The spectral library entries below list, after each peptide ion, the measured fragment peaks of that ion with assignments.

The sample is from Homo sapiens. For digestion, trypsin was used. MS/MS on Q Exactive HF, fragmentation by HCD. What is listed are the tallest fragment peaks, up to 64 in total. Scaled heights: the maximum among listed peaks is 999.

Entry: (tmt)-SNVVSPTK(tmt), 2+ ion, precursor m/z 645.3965
110.072 -> I=333
132.151 -> I=37
136.076 -> I=70
158.092 -> I=49
173.150 -> I=75
175.119 -> I=133
175.156 -> I=56
176.166 -> I=91
185.127 -> I=80
186.153 -> I=68
188.160 -> I=82
188.166 -> I=67
218.182 -> I=58
229.167 -> I=44
230.170 -> I=999 intact tag
230.177 -> I=466
247.197 -> I=50
248.181 -> I=483
248.187 -> I=98
254.149 -> I=63
255.145 -> I=41
273.212 -> I=52
289.207 -> I=72 a1
301.207 -> I=35
304.373 -> I=43
315.266 -> I=42
317.202 -> I=117 b1
343.261 -> I=58
344.213 -> I=60
376.276 -> I=333 y1
384.296 -> I=63
403.251 -> I=52 a2
431.245 -> I=335 b2
473.328 -> I=58
477.325 -> I=42 y2
502.319 -> I=321 a3
514.818 -> I=54
530.314 -> I=430 b3
574.377 -> I=407 y3
577.351 -> I=41
586.296 -> I=58
591.841 -> I=225
601.387 -> I=81 a4
624.032 -> I=34
629.382 -> I=308 b4
629.425 -> I=42
636.390 -> I=39 prec-H2O²⁺
661.407 -> I=307 y4
688.420 -> I=39 a5
698.404 -> I=61 b5-H2O
714.443 -> I=95
716.414 -> I=173 b5
753.913 -> I=45
760.476 -> I=140 y5
775.361 -> I=53
785.478 -> I=36
815.538 -> I=38
816.542 -> I=56
840.420 -> I=88
1024.540 -> I=203
1060.622 -> I=42
1131.655 -> I=69
1132.655 -> I=98
1134.667 -> I=58
Reliability: 0.99

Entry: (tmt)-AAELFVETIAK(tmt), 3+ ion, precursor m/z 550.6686
120.081 -> I=681 imm. F
136.076 -> I=25
167.082 -> I=30
169.133 -> I=25
173.150 -> I=28
185.092 -> I=25
187.144 -> I=134 int(TI-CO)
195.077 -> I=58
197.128 -> I=50 int(TI-H2O)
200.103 -> I=51
201.123 -> I=29 int(VE-CO)
213.087 -> I=85
215.139 -> I=47 int(TI)
216.098 -> I=22
219.149 -> I=43
229.118 -> I=62 int(VE)
230.170 -> I=294 intact tag
230.176 -> I=42
243.134 -> I=49 int(EL)
248.181 -> I=22
273.212 -> I=42 a1
280.165 -> I=40
294.175 -> I=22
301.207 -> I=92 b1
312.155 -> I=52
344.249 -> I=24 a2
345.195 -> I=50
372.244 -> I=93 b2
376.276 -> I=375 y1
384.297 -> I=26
445.261 -> I=33
446.309 -> I=52
447.313 -> I=969 y2
473.256 -> I=295
473.292 -> I=91 a3
500.284 -> I=27
501.287 -> I=711 b3
558.346 -> I=76
560.397 -> I=163 y3
586.341 -> I=234
586.376 -> I=107 a4
587.344 -> I=264
613.367 -> I=48
614.371 -> I=999 b4
630.387 -> I=23
656.419 -> I=69
657.378 -> I=193
658.381 -> I=270
661.444 -> I=142 y4
674.405 -> I=39
675.407 -> I=51
733.444 -> I=176 a5
757.442 -> I=26
758.444 -> I=63
760.435 -> I=29
761.439 -> I=758 b5
772.475 -> I=52 y5-H2O
785.437 -> I=150
786.440 -> I=308
790.487 -> I=77 y5
832.513 -> I=25 a6
860.508 -> I=148 b6
989.550 -> I=53 b7
1072.587 -> I=59 b8-H2O
Reliability: 0.99

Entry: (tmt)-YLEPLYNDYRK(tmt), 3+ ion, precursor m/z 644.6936
110.072 -> I=173
136.076 -> I=439 imm. Y
156.077 -> I=188
173.149 -> I=54
175.119 -> I=36
176.160 -> I=47
183.149 -> I=74 int(PL-CO)
186.153 -> I=48
188.160 -> I=77
206.092 -> I=28
211.120 -> I=49
211.144 -> I=58 int(PL)
230.170 -> I=999 intact tag
230.176 -> I=90
239.115 -> I=54
248.181 -> I=33
249.160 -> I=52
287.191 -> I=38
303.145 -> I=41
320.172 -> I=36 int(YR)
338.182 -> I=237
348.224 -> I=406 y3²⁺
365.238 -> I=135 a1
376.276 -> I=304 y1
384.296 -> I=30
393.233 -> I=297 b1
475.344 -> I=30
478.323 -> I=64 a2
506.318 -> I=184 b2
515.350 -> I=63 y2-NH3
537.314 -> I=32
538.316 -> I=59
540.324 -> I=30
541.321 -> I=88
572.324 -> I=57
581.377 -> I=72
603.278 -> I=36 int(PLYND)
607.366 -> I=90 a3
615.389 -> I=141
617.372 -> I=40
635.360 -> I=460 b3
649.358 -> I=148 y8²⁺
678.415 -> I=87 y3-NH3
695.439 -> I=111 y3
729.455 -> I=32
730.456 -> I=45
732.413 -> I=76 b4
770.423 -> I=32 y10²⁺
793.441 -> I=29 y4-NH3
817.501 -> I=37 a5
845.497 -> I=109 b5
888.477 -> I=37
889.477 -> I=53
907.481 -> I=57 y5-NH3
940.453 -> I=60
1071.644 -> I=40
1072.647 -> I=54
1074.651 -> I=37
1131.623 -> I=46
1140.586 -> I=36
1143.591 -> I=42
1237.629 -> I=43 b8
1297.711 -> I=96 y8
1623.828 -> I=38
Reliability: 0.99

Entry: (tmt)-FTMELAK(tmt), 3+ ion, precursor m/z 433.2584
110.072 -> I=97
120.081 -> I=193 imm. F
157.134 -> I=42 int(LA-CO)
163.087 -> I=64
173.150 -> I=39
175.156 -> I=25
176.160 -> I=41
185.128 -> I=17 int(LA)
186.153 -> I=23
188.160 -> I=42
191.082 -> I=81
197.128 -> I=40
208.674 -> I=33
215.139 -> I=28
222.157 -> I=15
229.167 -> I=29
230.170 -> I=717 intact tag
230.176 -> I=49
239.155 -> I=67
247.197 -> I=18
248.181 -> I=26
329.120 -> I=21
329.238 -> I=22
331.254 -> I=33
349.244 -> I=158 a1
359.249 -> I=33 y1-NH3
365.054 -> I=26
375.272 -> I=24
376.236 -> I=15
376.276 -> I=908 y1
377.239 -> I=461 b1
379.196 -> I=15
386.260 -> I=22
391.825 -> I=27
402.219 -> I=26
405.266 -> I=18
437.164 -> I=22
446.309 -> I=36
447.313 -> I=999 y2
450.291 -> I=174 a2
460.276 -> I=174 b2-H2O
463.307 -> I=77
477.283 -> I=33
478.286 -> I=885 b2
489.360 -> I=19
505.264 -> I=19
513.334 -> I=16
533.259 -> I=27
537.306 -> I=35
560.397 -> I=200 y3
565.301 -> I=69
576.392 -> I=48
581.332 -> I=178 a3
591.316 -> I=76 b3-H2O
608.343 -> I=15
609.327 -> I=444 b3
620.325 -> I=19
671.428 -> I=39 y4-H2O
689.440 -> I=43 y4
694.379 -> I=15
710.374 -> I=281 a4
737.365 -> I=17
738.369 -> I=475 b4
851.453 -> I=21 b5
Reliability: 0.99

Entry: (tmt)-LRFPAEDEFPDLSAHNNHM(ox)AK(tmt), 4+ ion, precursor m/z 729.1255
110.072 -> I=999 imm. H
120.081 -> I=333 imm. F
175.119 -> I=55
185.092 -> I=47 int(PD-CO)
207.088 -> I=41
209.104 -> I=45 int(AH)
213.087 -> I=203 int(PD)
230.170 -> I=472 intact tag
230.177 -> I=101
248.181 -> I=133
250.182 -> I=79 b2²⁺
252.109 -> I=143 int(HN)
273.212 -> I=42
301.244 -> I=43
326.171 -> I=46 int(PDL)
334.208 -> I=68
343.253 -> I=57 b1
348.142 -> I=44
349.125 -> I=45
366.152 -> I=41 int(HNN)
369.177 -> I=74
376.276 -> I=327 y1
384.297 -> I=101
393.763 -> I=41
395.193 -> I=58
440.214 -> I=92
447.313 -> I=410 y2
458.284 -> I=53
472.282 -> I=78 b6²⁺
482.329 -> I=59 b2-NH3
493.803 -> I=61
499.356 -> I=41 b2
508.267 -> I=44
516.781 -> I=50
529.796 -> I=566 b7²⁺
530.350 -> I=488 y3-CH4SO
580.320 -> I=139
594.317 -> I=358 b8²⁺
594.349 -> I=50 y3
629.398 -> I=187 b3-NH3
653.854 -> I=126
667.409 -> I=142 y4-CH4SO
667.851 -> I=217 b9²⁺
752.466 -> I=96
758.398 -> I=70
773.891 -> I=485 b11²⁺
781.452 -> I=92 y5-CH4SO
797.488 -> I=56 b5-NH3
816.469 -> I=43
830.433 -> I=92 b12²⁺
864.944 -> I=136 b13-H2O²⁺
873.949 -> I=101 b13²⁺
878.469 -> I=43
895.497 -> I=90 y6-CH4SO
900.460 -> I=74 b14-H2O²⁺
909.969 -> I=49
1041.557 -> I=67 b7-NH3
1058.583 -> I=191 b7
1159.631 -> I=45 a8
1170.602 -> I=46 b8-NH3
1187.626 -> I=165 b8
1306.701 -> I=81 a9
1334.696 -> I=121 b9
1546.774 -> I=61 b11
Reliability: 0.99

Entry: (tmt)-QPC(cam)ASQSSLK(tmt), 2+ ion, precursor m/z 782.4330
110.072 -> I=27
115.087 -> I=41
155.126 -> I=29
167.081 -> I=33
173.150 -> I=215
175.156 -> I=34
176.160 -> I=66
186.153 -> I=85
188.160 -> I=56
222.157 -> I=29
229.186 -> I=28
230.096 -> I=50 int(PC(cam)-CO)
230.170 -> I=999 intact tag
230.176 -> I=71
232.075 -> I=37 int(C(cam)A)
235.119 -> I=26
238.118 -> I=48
246.156 -> I=64
247.197 -> I=214
247.203 -> I=28
248.187 -> I=25
258.091 -> I=170 int(PC(cam))
287.191 -> I=47
304.369 -> I=27
329.128 -> I=66 int(PC(cam)A)
330.222 -> I=21
330.233 -> I=569 a1
358.228 -> I=574 b1
369.122 -> I=20
372.281 -> I=44
376.275 -> I=248 y1
398.149 -> I=24
416.159 -> I=55 int(PC(cam)AS)
433.187 -> I=29
489.360 -> I=114 y2
524.304 -> I=21
544.217 -> I=33 int(PC(cam)ASQ)
576.392 -> I=110 y3
587.317 -> I=35 a3
615.313 -> I=46 b3
658.354 -> I=54 a4
663.424 -> I=164 y4
686.350 -> I=41 b4
773.382 -> I=37 b5
791.484 -> I=36 y5
878.515 -> I=114 y6
902.444 -> I=27
949.552 -> I=56 y7
988.471 -> I=28 b7
1052.518 -> I=35
1053.520 -> I=35
1076.506 -> I=20
1109.581 -> I=47 y8
1161.594 -> I=18
1189.617 -> I=20 y9-NH3
1206.634 -> I=199 y9
1207.638 -> I=255 y9 M+1
1317.680 -> I=19
1318.672 -> I=24
1392.721 -> I=37
1405.729 -> I=20
1406.735 -> I=59
1409.739 -> I=67
1410.738 -> I=68
Reliability: 0.99